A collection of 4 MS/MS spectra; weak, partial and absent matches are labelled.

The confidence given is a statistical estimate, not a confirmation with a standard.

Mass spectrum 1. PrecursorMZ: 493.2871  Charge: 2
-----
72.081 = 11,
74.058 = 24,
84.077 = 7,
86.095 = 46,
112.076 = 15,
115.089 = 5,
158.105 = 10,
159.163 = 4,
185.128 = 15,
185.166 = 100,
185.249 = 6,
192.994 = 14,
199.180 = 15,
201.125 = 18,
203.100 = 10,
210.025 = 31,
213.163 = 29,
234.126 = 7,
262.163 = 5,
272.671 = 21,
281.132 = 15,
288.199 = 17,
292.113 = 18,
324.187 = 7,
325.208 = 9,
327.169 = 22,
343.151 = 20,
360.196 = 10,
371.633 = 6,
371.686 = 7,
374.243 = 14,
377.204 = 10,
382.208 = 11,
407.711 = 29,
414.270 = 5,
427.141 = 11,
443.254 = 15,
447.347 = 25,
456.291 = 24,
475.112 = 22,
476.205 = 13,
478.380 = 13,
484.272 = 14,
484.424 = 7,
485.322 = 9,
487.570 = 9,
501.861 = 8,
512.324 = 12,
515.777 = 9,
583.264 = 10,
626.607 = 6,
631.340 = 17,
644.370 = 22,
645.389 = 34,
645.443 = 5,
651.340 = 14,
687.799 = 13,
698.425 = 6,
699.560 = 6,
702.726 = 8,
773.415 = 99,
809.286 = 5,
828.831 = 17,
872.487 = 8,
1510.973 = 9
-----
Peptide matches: {"LVETSALPR": "95%"}
Mods: none | Elemental formula: C43H76N12O14 | Monoisotopic mass: 984.5604 Da | Precursor mass error: -0.8 ppm | Backbone bonds with an ion: 5 of 8 | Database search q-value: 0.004 | Residues the ladder does not order: A6-R9
Fragment assignments:
- immonium V, 72.081
- immonium L/I, 86.095
- a2, 185.166
- b2, 213.163
- b3-H2O, 324.187
- b4, 443.254
- y4, 456.291
- y6, 644.370
- y7, 773.415
- y8, 872.487

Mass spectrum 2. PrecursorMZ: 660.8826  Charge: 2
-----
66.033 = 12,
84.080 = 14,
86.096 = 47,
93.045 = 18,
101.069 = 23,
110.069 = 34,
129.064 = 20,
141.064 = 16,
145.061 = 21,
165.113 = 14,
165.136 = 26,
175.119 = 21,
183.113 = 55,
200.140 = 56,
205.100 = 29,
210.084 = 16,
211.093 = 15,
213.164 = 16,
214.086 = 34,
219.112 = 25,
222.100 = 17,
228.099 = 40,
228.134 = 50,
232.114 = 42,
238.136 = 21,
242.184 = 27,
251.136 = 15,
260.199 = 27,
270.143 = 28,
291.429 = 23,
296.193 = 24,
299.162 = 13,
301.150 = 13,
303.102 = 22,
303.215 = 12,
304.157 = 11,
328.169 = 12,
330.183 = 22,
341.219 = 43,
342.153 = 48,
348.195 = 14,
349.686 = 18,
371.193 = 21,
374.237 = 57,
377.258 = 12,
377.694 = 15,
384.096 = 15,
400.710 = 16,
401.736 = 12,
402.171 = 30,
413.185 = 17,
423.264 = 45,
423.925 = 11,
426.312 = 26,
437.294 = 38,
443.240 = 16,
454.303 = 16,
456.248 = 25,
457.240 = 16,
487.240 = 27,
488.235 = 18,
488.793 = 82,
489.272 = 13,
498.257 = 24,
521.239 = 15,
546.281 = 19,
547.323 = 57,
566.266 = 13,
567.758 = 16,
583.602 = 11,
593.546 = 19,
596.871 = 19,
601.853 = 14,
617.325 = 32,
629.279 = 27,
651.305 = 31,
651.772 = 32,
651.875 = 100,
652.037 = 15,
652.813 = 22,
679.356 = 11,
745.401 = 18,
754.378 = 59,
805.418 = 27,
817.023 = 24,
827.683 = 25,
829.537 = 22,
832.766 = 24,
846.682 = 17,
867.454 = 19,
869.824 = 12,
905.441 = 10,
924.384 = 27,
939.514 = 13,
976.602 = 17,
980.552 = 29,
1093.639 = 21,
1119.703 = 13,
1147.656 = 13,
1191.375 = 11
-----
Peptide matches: {"QVILLHAELER": "99%"}
Mods: none | Elemental formula: C59H101N17O17 | Monoisotopic mass: 1319.7561 Da | Precursor mass error: -4.2 ppm | Backbone bonds with an ion: 8 of 10 | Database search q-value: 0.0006 | Residues the ladder does not order: Q1-V2, E8-L9
Fragment assignments:
- immonium L/I, 86.096
- a1, 101.069
- immonium H, 110.069
- y1, 175.119
- a2, 200.140
- b2, 228.134
- y2, 304.157
- b3, 341.219
- y6++, 377.694
- b4, 454.303
- y4, 546.281
- y9++, 547.323
- y5, 617.325
- precursor-H2O++, 651.875
- y6, 754.378
- y7, 867.454
- y8, 980.552
- y9, 1093.639

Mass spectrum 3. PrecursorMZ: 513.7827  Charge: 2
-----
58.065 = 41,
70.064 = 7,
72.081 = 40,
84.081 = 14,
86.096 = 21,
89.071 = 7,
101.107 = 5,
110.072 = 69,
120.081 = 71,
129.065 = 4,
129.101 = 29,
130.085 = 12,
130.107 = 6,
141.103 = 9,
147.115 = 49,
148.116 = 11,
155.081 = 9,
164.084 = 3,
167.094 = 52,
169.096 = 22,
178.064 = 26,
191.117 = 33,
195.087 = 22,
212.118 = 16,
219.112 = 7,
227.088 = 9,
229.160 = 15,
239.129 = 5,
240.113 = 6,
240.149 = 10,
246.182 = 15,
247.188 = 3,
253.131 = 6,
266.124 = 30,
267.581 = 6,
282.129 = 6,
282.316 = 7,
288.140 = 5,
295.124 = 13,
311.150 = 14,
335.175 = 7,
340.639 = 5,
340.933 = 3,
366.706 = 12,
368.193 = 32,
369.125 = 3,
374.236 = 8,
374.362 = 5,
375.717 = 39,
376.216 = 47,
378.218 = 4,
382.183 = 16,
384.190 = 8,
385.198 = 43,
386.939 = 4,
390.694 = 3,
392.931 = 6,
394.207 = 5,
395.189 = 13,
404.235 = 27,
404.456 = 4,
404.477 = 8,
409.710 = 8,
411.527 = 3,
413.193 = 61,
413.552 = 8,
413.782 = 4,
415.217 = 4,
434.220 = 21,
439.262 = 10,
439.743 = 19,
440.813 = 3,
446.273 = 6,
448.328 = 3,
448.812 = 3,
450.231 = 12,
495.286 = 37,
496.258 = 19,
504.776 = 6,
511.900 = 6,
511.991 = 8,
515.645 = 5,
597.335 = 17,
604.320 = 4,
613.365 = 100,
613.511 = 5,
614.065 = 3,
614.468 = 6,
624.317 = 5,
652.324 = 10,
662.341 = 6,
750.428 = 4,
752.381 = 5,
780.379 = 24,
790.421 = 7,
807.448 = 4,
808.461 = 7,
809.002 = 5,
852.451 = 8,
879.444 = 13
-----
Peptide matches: unidentified

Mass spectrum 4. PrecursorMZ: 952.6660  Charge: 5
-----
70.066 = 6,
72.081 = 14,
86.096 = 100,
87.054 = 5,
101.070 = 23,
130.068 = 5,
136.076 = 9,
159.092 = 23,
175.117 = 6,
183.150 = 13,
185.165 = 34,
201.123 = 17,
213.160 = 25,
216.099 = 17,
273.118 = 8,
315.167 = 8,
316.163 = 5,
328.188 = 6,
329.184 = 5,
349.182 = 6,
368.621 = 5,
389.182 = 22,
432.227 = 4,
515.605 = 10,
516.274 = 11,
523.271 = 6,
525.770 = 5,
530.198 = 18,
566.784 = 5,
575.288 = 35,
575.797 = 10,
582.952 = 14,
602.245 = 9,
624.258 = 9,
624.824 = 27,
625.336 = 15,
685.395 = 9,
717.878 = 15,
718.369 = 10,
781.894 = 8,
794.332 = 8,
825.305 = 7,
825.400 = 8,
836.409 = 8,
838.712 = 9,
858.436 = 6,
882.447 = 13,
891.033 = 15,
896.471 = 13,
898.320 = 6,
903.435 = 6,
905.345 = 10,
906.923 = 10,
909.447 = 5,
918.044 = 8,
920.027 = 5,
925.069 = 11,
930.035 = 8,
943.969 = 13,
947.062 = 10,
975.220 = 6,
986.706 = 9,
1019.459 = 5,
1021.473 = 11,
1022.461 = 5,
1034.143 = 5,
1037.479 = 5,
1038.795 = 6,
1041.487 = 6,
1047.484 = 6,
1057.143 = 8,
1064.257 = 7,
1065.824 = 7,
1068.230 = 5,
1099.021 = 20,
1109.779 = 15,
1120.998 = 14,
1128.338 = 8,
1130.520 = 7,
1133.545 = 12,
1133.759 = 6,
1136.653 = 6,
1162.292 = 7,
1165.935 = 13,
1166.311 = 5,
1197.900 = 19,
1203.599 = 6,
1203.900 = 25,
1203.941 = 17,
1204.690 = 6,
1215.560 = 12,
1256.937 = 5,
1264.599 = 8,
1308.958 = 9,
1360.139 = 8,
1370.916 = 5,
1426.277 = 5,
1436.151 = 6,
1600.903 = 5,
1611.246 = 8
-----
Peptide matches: no peptide assigned

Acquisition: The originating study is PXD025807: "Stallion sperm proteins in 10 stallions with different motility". The material is from Equus caballus. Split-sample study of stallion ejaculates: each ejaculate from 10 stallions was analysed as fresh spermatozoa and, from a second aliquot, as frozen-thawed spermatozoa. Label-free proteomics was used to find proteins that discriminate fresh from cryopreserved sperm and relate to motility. The peptides result from digestion with trypsin. Spectra were acquired by CID fragmentation.